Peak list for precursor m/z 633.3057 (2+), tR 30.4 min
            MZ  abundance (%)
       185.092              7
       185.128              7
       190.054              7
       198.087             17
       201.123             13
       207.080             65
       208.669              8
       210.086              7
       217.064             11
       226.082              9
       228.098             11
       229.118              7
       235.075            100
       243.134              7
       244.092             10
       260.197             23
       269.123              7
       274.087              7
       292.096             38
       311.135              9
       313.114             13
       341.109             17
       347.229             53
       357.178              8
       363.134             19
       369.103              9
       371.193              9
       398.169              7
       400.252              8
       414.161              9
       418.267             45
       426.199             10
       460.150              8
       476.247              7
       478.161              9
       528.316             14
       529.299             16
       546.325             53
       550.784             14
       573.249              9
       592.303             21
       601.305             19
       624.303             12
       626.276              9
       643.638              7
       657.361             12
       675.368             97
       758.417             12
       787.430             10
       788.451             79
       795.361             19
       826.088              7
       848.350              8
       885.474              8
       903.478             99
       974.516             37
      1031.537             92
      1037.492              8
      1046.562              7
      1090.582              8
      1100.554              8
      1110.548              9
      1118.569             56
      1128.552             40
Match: M[Oxidation]SGADLEQASLK (prob. 0.99)
PTMs: oxidation on M1 | Elemental formula: C51H88N14O21S | Calculated mass: 1264.5969 Da | Error: -0.1 ppm | Share of listed intensity explained: 78% | Bonds covered: 10 of 11 | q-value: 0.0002 | Source protein: Pentapeptide repeat family protein (CT2067, Q8KAT8) | Protein positions: 145-156 | Taxon: Chlorobaculum tepidum
Interpreted peaks: {"internal-SL": 201.123, "a2+": 207.080, "b2-H2O+": 217.064, "b3-CH4SO+": 228.098, "internal-DL": 229.118, "b2+": 235.075, "internal-LE": 243.134, "internal-GAD": 244.092, "y2+": 260.197, "b3-H2O+": 274.087, "b3+": 292.096, "y3+": 347.229, "internal-GADL": 357.178, "b4+": 363.134, "internal-LEQ": 371.193, "y4-H2O+": 400.252, "b5-CH4SO+": 414.161, "y4+": 418.267, "b5-H2O+": 460.150, "b5+": 478.161, "y5-H2O+": 528.316, "y5-NH3+": 529.299, "y5+": 546.325, "y11-H2O++": 550.784, "precursor-CH4SO++": 601.305, "precursor-H2O++": 624.303, "y6-H2O+": 657.361, "y6+": 675.368, "y7+": 788.451, "b8+": 848.350, "y8-H2O+": 885.474, "y8+": 903.478, "y9+": 974.516, "y10+": 1031.537, "y11-H2O+": 1100.554, "y11+": 1118.569}

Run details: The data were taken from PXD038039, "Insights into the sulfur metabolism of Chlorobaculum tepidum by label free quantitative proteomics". The sample material stems from Chlorobaculum tepidum TLS. Peptides were generated by digestion with trypsin. Fragment ions were generated by HCD.